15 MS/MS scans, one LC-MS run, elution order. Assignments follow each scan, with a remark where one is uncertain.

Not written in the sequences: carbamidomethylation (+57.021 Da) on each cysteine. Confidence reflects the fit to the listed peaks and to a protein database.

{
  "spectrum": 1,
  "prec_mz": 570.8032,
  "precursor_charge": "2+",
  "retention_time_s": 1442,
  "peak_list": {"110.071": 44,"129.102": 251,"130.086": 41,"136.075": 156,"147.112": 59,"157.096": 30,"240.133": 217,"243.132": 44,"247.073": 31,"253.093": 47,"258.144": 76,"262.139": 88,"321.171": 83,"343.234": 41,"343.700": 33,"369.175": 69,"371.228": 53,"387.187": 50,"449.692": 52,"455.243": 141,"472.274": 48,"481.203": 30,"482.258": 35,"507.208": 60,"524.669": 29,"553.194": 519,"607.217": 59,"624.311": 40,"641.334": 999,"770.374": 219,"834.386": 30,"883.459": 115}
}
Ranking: {"GSILEPSNAPR": "highly likely"}
Theoretical neutral mass: 1139.5935 Da
Organism: Mycolicibacterium smegmatis
Matched peaks: {"b3-H2O": 240.133, "internal LE": 243.132, "b3": 258.144, "y6++": 321.171, "a4": 343.234, "b4": 371.228, "b5-H2O": 482.258, "y6-NH3": 624.311, "y6": 641.334, "y7": 770.374, "y8": 883.459}

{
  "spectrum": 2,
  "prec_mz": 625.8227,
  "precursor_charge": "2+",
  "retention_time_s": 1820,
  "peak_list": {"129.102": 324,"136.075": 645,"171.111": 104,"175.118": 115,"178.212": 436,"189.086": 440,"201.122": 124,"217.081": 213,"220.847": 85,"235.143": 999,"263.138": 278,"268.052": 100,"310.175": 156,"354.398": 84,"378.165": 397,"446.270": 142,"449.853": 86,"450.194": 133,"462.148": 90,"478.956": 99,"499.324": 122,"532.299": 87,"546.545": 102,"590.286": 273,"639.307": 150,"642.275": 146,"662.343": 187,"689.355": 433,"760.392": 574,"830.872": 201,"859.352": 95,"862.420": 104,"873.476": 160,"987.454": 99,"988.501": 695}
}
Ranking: {"YVDLAVNTEAR": "almost certain"}
Theoretical neutral mass: 1249.6303 Da
Organism: Mycolicibacterium smegmatis
Matched peaks: {"Y immonium": 136.075, "internal AV": 171.111, "y1": 175.118, "a2": 235.143, "b2": 263.138, "b3": 378.165, "y5": 590.286, "y6": 689.355, "y7": 760.392, "y8": 873.476, "y9": 988.501}

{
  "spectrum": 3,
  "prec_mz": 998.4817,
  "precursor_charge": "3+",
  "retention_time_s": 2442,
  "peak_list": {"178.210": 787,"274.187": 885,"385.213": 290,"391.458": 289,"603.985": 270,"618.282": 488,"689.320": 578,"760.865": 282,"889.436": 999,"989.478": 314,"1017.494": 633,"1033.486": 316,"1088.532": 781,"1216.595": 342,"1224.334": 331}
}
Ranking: {"STNPNEAVAHANGASTLAAQAQSLANDDVR": "about even"}
Matched peaks: {"y2": 274.187, "y5": 618.282, "y6": 689.320, "y8": 889.436, "y9": 1017.494, "y10": 1088.532, "y11": 1216.595}

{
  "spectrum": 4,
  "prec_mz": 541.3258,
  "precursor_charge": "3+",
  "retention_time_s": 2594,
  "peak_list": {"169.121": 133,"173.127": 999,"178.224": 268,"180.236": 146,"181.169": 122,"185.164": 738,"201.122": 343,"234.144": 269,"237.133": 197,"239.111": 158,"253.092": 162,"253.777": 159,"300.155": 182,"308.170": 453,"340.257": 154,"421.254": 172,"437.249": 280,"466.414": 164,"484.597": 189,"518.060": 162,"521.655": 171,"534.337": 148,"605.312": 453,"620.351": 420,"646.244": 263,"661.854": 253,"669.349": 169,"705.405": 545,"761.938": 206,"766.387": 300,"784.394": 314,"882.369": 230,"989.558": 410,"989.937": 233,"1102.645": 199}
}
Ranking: {"VLAVHLANGSSLLISK": "highly likely"}
Theoretical neutral mass: 1620.9563 Da
Organism: Mycolicibacterium smegmatis
Matched peaks: {"a2": 185.164, "y2": 234.144, "internal AVH": 308.170, "internal LLI": 340.257, "internal LAVH": 421.254, "y12++": 620.351, "y14++": 705.405, "y15++": 761.938, "y10": 989.558, "y11": 1102.645}

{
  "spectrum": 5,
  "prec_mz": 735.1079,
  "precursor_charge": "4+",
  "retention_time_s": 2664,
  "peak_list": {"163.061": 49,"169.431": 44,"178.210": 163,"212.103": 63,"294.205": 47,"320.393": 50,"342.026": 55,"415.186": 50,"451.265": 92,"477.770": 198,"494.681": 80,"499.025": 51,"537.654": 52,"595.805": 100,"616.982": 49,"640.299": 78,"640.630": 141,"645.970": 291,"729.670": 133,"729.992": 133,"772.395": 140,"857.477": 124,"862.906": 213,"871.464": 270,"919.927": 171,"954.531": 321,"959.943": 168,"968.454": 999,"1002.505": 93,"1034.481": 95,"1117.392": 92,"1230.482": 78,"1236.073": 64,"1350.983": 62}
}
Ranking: {"KICATPTVMPNSNFADRPWANDYLR": "highly likely"}
Theoretical neutral mass: 2936.4062 Da
Organism: Mycolicibacterium smegmatis
Matched peaks: {"internal PN": 212.103, "y3": 451.265, "y9++": 595.805, "y16+++": 645.970, "b7": 772.395, "y14++": 862.906, "b8": 871.464, "y15++": 919.927, "y16-NH3++": 959.943, "y16++": 968.454, "b9": 1002.505}

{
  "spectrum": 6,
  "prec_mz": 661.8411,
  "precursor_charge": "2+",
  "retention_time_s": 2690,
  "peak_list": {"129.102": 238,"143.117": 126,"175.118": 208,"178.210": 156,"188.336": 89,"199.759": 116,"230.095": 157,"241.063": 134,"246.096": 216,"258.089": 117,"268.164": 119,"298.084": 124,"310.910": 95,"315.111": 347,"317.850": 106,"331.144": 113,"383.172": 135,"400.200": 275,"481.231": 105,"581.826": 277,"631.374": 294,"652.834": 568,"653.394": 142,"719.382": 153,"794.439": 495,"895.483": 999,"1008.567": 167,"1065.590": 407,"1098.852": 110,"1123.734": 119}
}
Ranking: {"CPGLTYTLLER": "almost certain"}
Theoretical neutral mass: 1321.6700 Da
Organism: Mycolicibacterium smegmatis
Matched peaks: {"y1": 175.118, "a2": 230.095, "b2": 258.089, "internal PGL": 268.164, "b3": 315.111, "y10++": 581.826, "y5": 631.374, "precursor-H2O++": 652.834, "y6": 794.439, "y7": 895.483, "y8": 1008.567, "y9": 1065.590}

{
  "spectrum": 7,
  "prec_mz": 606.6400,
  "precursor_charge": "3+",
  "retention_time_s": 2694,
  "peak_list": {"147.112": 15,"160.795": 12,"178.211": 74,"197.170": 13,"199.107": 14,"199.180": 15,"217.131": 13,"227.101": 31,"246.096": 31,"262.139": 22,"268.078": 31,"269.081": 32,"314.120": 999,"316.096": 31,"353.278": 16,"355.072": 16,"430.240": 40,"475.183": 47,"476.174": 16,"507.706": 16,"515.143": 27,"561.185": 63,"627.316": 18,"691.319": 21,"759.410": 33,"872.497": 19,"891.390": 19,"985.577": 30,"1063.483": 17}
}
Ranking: {"LTDLAAAVTAAENM[Oxidation]PSAR": "about even"}
Matched peaks: {"y4": 430.240, "y6-CH4SO": 627.316, "y6": 691.319, "y8": 891.390, "y10": 1063.483}

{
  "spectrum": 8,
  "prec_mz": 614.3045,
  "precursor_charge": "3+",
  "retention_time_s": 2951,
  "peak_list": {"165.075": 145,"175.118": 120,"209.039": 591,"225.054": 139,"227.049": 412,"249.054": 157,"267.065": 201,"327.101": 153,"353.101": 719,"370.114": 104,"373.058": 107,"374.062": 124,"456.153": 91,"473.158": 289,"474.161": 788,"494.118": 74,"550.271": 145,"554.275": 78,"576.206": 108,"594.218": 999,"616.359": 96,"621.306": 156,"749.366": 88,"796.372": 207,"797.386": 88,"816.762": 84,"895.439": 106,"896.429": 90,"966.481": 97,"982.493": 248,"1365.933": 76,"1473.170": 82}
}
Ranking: {"TFAEQANLAVNQTFMR": "highly likely"}
Theoretical neutral mass: 1839.8938 Da
Organism: Mycolicibacterium smegmatis
Matched peaks: {"y1": 175.118, "y4": 554.275, "y6": 796.372, "y7": 895.439, "y8": 966.481}
Apparently also in the isolation window: SISISVAGGGGGFGAAGGFGGR (3+, m/z 613.64): y6 550.271, y7 621.306, y9 749.366, y10 896.429

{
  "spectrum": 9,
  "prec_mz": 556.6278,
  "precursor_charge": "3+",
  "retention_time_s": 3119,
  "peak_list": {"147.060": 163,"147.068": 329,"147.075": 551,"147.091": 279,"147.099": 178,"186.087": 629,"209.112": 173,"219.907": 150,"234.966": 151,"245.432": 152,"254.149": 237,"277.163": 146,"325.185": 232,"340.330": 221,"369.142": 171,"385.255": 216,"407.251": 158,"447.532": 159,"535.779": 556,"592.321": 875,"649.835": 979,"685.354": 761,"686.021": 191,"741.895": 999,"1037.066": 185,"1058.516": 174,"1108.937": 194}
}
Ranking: {"ANLADIWMRPDLPR": "highly likely"}
Theoretical neutral mass: 1666.8613 Da
Organism: Mycolicibacterium smegmatis
Matched peaks: {"b2": 186.087, "y3": 385.255, "y8++": 535.779, "y9++": 592.321, "y10++": 649.835, "y11++": 685.354, "y12++": 741.895}

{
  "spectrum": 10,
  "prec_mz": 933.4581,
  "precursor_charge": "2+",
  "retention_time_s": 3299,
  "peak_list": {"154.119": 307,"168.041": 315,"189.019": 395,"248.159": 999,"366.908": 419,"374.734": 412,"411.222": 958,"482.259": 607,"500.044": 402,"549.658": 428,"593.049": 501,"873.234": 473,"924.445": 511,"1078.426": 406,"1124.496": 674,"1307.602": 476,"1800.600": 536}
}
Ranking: {"KGQESFNFGELFAYTK": "highly likely"}
Theoretical neutral mass: 1864.8996 Da
Matched peaks: {"y2": 248.159, "y3": 411.222, "y4": 482.259, "precursor-H2O++": 924.445, "b10": 1124.496}

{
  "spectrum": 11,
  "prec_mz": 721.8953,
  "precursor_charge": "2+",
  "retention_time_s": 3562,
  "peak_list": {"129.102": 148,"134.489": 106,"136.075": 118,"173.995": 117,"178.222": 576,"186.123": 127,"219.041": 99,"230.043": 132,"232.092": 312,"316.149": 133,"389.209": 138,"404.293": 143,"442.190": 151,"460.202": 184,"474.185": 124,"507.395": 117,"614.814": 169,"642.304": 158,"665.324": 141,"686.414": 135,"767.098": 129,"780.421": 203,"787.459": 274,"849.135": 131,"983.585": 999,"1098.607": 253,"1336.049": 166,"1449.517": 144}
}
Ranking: {"SGSLDPVTALLVDR": "highly likely"}
Theoretical neutral mass: 1441.7777 Da
Matched peaks: {"b3": 232.092, "internal SLD": 316.149, "y3": 389.209, "b5-H2O": 442.190, "b5": 460.202, "y6": 686.414, "y7": 787.459, "y9": 983.585, "y10": 1098.607}

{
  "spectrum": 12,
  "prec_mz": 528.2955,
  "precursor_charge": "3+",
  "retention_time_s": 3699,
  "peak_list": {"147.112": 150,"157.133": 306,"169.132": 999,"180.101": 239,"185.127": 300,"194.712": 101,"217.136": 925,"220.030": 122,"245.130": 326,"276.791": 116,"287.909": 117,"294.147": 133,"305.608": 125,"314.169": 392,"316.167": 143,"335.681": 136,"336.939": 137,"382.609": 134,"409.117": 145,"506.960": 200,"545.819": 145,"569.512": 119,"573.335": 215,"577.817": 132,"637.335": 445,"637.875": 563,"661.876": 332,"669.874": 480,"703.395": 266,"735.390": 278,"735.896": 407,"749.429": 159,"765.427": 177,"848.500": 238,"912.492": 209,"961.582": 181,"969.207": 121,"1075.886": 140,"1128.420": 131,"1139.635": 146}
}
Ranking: {"LMALELFKPFVM[Oxidation]K": "almost certain"}
Theoretical neutral mass: 1581.8663 Da
Organism: Mycolicibacterium smegmatis
Matched peaks: {"y1": 147.112, "a2": 217.136, "b2": 245.130, "y2": 294.147, "internal ALE": 314.169, "b3": 316.167, "precursor-CH4SO+++": 506.960, "y9-CH4SO++": 545.819, "y5-CH4SO": 573.335, "y9++": 577.817, "y5": 637.335, "y11-CH4SO++": 637.875, "y11++": 669.874, "y12-CH4SO++": 703.395, "y12++": 735.390, "y12++ M+1": 735.896, "y6": 765.427, "y7-CH4SO": 848.500, "y7": 912.492, "y8-CH4SO": 961.582}

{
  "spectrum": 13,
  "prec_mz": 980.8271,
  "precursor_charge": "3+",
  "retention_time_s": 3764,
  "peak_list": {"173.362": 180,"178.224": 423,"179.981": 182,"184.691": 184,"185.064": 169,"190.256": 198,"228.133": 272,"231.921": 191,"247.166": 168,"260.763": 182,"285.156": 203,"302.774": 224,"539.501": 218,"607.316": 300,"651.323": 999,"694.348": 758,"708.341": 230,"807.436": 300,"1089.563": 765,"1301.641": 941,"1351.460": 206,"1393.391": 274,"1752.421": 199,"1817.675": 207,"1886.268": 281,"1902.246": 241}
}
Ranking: {"VSSVDLQDGQVLNIGNPDGPQLSFEVGR": "about even"}
Matched peaks: {"internal QV": 228.133, "internal GQV": 285.156, "y5": 607.316, "y12++": 651.323, "y6": 694.348, "y13++": 708.341, "y7": 807.436, "y10": 1089.563, "y12": 1301.641}

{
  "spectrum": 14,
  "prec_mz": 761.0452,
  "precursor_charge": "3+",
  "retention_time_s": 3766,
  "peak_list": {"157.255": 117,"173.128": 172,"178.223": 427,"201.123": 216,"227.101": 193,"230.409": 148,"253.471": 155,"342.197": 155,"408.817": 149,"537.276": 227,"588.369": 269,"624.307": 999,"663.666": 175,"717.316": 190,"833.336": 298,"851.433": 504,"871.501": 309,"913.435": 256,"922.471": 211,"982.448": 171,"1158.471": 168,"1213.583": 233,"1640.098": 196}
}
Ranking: {"SLGNSSGNPVLADFANLSAQYR": "highly likely"}
Theoretical neutral mass: 2280.1135 Da
Organism: Mycolicibacterium smegmatis
Matched peaks: {"a2": 173.128, "b2": 201.123, "y4": 537.276, "y5": 624.307, "b8": 717.316, "y7": 851.433, "b10": 913.435, "y8": 922.471}

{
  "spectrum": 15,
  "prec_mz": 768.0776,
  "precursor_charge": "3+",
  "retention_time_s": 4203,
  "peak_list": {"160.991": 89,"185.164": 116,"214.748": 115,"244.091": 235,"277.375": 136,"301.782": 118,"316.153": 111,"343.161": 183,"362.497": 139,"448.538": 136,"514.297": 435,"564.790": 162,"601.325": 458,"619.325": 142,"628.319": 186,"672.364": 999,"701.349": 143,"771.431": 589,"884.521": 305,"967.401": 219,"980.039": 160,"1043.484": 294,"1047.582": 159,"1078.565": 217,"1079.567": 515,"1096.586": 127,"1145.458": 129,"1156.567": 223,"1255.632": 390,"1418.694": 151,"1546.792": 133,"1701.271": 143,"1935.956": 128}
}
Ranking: {"SAADWLAGRDIVYLVASPLER": "highly likely"}
Theoretical neutral mass: 2301.2117 Da
Organism: Mycolicibacterium smegmatis
Matched peaks: {"y4": 514.297, "y5": 601.325, "b12-H2O++": 619.325, "b12++": 628.319, "y6": 672.364, "b13-NH3++": 701.349, "y7": 771.431, "y8": 884.521, "b10": 1043.484, "y9": 1047.582, "b11": 1156.567, "b12": 1255.632, "b13": 1418.694}

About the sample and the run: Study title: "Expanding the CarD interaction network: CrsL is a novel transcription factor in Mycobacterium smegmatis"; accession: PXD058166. Sample organism: Mycolicibacterium smegmatis. The sample: material: cells; genotype: CarD-FLAG; treatment: anhydrotetracycline induction; dose: 1 ng/mL anhydrotetracycline; time: stationary phase (24 h); medium: Middlebrook 7H9 with 0.2% glycerol and 0.05% Tween 80; extract: anti-FLAG immunoprecipitation eluate. Protease for the digest: trypsin. Fragment spectra were generated by HCD and measured on Orbitrap Fusion Lumos.